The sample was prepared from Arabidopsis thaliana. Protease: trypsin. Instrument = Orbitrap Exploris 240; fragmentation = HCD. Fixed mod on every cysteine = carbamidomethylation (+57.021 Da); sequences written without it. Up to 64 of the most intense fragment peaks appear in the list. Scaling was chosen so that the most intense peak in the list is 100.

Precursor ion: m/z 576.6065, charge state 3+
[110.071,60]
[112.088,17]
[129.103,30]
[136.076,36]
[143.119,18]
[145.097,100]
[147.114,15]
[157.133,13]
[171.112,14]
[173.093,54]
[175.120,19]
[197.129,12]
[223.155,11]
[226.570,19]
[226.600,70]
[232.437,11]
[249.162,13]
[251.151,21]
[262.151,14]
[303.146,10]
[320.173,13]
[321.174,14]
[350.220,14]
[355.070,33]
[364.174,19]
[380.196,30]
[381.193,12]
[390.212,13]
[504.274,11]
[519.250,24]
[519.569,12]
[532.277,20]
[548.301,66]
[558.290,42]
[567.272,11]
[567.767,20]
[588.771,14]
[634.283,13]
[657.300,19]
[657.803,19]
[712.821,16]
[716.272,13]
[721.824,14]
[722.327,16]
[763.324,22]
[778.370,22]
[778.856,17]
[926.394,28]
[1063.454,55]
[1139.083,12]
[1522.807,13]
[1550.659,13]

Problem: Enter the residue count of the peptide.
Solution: Peptide length = 14 residues.

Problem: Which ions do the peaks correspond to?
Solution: 110.071 Imm-H | 112.088 Imm-R-NH3 | 136.076 Imm-Y | 145.097 a2 | 173.093 b2 | 175.120 y1 | 223.155 HI-CO internal | 251.151 HI internal | 380.196 IEH internal | 390.212 y3 | 519.250 y4 | 588.771 y9++ | 634.283 y5 | 657.300 y10++ | 657.803 y10++ iso1 | 712.821 y11-H2O++ | 721.824 y11++ | 722.327 y11++ iso1 | 763.324 y6 | 778.370 y12++ | 926.394 y7 | 1063.454 y8

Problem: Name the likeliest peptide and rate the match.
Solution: TAIEHIHYEDENTR
Confidence: confident
Close rivals: -

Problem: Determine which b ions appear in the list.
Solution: b2.